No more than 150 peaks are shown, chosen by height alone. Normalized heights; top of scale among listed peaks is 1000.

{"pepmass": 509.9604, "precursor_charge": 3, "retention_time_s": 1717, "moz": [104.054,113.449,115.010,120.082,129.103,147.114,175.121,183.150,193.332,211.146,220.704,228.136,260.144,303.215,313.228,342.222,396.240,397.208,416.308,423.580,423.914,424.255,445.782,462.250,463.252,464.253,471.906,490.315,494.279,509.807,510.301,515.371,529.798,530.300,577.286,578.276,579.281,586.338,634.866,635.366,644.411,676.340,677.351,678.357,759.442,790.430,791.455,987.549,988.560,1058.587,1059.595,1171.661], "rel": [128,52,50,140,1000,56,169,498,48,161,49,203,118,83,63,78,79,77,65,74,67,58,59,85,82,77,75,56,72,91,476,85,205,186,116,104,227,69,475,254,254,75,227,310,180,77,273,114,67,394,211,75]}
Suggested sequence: MKPIADLDDLLKR (very strong, 99%)
Modifications: none
Calculated monoisotopic mass: 1526.8490 Da
Precursor mass error: +6.7 ppm
Share of listed intensity explained: 39%
Cleavages seen: 8 of 12
Source protein: fructose-bisphosphate aldolase (DEACI_0562, A0A8S0WYF7)
Location: 128-140
Organism: Acididesulfobacillus acetoxydans
Explained peaks: 175.121 = y1, 303.215 = y2, 644.411 = y5, 759.442 = y6, 987.549 = y8, 494.279 = y8²⁺, 1058.587 = y9, 529.798 = y9²⁺, 1171.661 = y10, 586.338 = y10²⁺, 634.866 = y11²⁺, 423.580 = y11³⁺, 260.144 = b2, 397.208 = internal PIAD, 104.054 = imm. M, 423.914 = y11³⁺ iso1, 530.300 = y9²⁺ iso1, 635.366 = y11²⁺ iso1, 988.560 = y8 iso1, 1059.595 = y9 iso1

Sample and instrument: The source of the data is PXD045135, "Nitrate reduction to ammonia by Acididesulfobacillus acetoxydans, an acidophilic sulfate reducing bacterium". Species of origin: Acididesulfobacillus acetoxydans. Sample details: strain: DSM 29876; material: cells; medium: anoxic basal medium with glycerol and yeast extract; time: mid-exponential phase; treatment: nitrate as electron acceptor (20 mM nitrate). Digestion was done with trypsin. The measurements used Orbitrap Exploris 480 as the mass spectrometer and HCD for fragmentation.